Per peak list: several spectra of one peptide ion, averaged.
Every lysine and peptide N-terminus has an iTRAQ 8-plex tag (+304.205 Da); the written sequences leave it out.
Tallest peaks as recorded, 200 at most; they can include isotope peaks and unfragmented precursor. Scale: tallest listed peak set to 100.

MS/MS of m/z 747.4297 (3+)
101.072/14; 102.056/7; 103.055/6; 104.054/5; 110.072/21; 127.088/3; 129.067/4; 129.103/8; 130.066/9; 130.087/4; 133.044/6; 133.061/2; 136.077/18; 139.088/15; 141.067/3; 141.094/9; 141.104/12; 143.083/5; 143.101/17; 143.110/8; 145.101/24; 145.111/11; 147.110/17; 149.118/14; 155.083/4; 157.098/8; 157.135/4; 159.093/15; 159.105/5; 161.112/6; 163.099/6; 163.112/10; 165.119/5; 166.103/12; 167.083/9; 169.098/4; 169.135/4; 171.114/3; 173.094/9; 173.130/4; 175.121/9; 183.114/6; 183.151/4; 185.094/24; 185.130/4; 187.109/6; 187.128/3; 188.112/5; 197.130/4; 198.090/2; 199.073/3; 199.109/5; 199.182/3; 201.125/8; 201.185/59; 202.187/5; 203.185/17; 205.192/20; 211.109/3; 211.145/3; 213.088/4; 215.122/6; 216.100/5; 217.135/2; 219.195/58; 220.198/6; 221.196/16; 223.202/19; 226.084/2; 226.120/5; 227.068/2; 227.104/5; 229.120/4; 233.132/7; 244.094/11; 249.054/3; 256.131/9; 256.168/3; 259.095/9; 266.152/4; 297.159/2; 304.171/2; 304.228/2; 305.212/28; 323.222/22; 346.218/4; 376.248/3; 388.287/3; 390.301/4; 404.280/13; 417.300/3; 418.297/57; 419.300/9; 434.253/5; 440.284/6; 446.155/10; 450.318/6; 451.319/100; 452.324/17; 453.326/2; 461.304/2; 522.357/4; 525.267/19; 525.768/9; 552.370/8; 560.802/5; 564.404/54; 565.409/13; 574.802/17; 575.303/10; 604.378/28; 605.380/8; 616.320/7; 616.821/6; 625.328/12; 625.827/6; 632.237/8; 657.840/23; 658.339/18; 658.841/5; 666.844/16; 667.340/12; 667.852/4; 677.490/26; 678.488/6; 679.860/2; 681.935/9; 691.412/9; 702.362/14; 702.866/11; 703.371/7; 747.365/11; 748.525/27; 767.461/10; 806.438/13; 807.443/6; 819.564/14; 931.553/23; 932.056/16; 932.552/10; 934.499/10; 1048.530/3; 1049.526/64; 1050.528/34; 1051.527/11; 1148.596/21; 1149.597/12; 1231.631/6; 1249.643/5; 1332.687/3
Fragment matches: [(451.319, "y1"), (564.404, "y2"), (677.490, "y3"), (819.564, "y5"), (418.297, "b1"), (604.378, "b2"), (691.412, "b3"), (806.438, "b4"), (934.499, "b5"), (1049.526, "b6"), (1148.596, "b7"), (1249.643, "b8"), (1231.631, "b8-H2O"), (1332.687, "b9-H2O"), (390.301, "a1"), (256.168, "int(AAL)"), (446.155, "int(SDQD)"), (101.072, "imm Q"), (159.093, "imm W"), (305.212, "whole tag"), (419.300, "b1+i"), (452.324, "y1+i"), (453.326, "y1+2i"), (565.409, "y2+i"), (605.380, "b2+i"), (678.488, "y3+i"), (807.443, "b4+i"), (1050.528, "b6+i"), (1051.527, "b6+2i"), (1149.597, "b7+i")]
Matches:
  LWSDQDVTTAAALLK - 99%
Elemental formula: C87[13C]14H166N24[15N]2O30; Calculated mass: 2239.2674 Da; Explained intensity: 35%; Cleavages seen: 12 of 14; Species: Escherichia coli; Residues the ladder does not order: T9-A10

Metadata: The sample was prepared from Escherichia coli. The data were collected using HCD fragmentation.